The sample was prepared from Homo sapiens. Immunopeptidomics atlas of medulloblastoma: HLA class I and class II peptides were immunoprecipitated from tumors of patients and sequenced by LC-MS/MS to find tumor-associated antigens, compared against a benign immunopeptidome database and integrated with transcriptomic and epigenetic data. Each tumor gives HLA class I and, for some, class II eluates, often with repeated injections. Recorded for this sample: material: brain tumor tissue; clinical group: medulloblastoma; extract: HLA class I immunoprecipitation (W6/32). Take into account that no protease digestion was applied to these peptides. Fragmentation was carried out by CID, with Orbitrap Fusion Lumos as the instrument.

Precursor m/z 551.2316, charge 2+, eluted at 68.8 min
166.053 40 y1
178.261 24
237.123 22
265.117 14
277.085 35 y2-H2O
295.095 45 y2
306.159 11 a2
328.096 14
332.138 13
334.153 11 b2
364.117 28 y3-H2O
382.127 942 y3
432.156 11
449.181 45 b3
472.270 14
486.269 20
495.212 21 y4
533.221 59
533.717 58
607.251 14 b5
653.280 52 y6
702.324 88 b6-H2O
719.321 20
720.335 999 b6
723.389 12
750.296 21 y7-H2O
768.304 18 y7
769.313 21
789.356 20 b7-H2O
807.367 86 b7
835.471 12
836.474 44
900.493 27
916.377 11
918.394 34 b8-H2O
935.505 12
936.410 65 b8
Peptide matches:
* WFDTGLSEM[Oxidation] (99%)
PTMs: oxidation on M9 | Molecular formula: C49H68N10O17S | Calculated monoisotopic mass: 1100.4485 Da | Precursor mass error: +0.2 ppm | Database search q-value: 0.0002 | Source protein: Alpha-crystallin B chain (CRYAB, P02511) | Taxon: Homo sapiens | Order not shown by the fragments: W1-F2, T4-G5